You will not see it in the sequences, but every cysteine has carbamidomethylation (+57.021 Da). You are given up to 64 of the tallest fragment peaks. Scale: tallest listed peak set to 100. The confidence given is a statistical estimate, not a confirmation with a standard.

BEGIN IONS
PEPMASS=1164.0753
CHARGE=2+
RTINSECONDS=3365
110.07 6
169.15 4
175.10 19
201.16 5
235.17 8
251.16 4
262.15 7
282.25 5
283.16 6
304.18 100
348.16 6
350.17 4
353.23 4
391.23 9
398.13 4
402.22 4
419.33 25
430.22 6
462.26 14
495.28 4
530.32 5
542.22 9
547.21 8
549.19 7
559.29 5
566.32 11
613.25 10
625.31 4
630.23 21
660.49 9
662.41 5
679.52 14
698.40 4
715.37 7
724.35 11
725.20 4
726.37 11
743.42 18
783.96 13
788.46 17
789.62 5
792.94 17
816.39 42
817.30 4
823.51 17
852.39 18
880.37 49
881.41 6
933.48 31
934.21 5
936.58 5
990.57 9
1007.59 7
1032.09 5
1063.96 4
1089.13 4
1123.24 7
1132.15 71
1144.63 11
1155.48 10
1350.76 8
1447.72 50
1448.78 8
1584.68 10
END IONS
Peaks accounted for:
y1 +R	175.10
y2 +E	304.18
y3 +D	419.33
y4 +K	547.21
y5 +L	660.49
y6 +Y	823.51
y7 +I	936.58
y8 +A	1007.59
y12	1350.76
y13 +P	1447.72
y13 2+	724.35
y14 +H	1584.68
y14 2+	792.94
y17 2+ +PAL	933.48
y19 2+ +M[+15.9949]N	1063.96
b2 +AE	201.16
b3 +M[+15.9949]	348.16
b4 +N	462.26
b5 +P	559.29
b6 +A	630.23
b7 +L	743.42
b8 +H	880.37
b12 2+	625.31
y3-NH3	402.22
y4-NH3	530.32
y14-H2O 2+	783.96
b5-NH3	542.22
b6-NH3	613.25
b7-NH3	726.37
b11-H2O	1144.63
a7	715.37
a8	852.39
y8-NH3 or y18 2+	990.57
imm. H	110.07
b8 iso1	881.41
y13 iso1	1448.78
First choice: AEM[+15.9949]NPALHPGQSAAIYLKDER - confident
Formula: C100H159N29O33S | Calculated monoisotopic mass: 2326.1376 Da | Matched intensity: 67% | Backbone bonds with an ion: 17 of 20 | Observed mass: 2326.136 Da | Residues whose order the peaks leave open: A1-E2, G10-S12

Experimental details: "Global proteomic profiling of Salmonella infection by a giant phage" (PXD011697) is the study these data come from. Experimental condition: organism: Salmonella enterica serovar Typhimurium; material: cells; medium: M9CA medium with glucose. enzyme=trypsin. Acquisition instrument: Orbitrap Fusion Lumos. The fragment scans are low resolution (about ±0.5 m/z).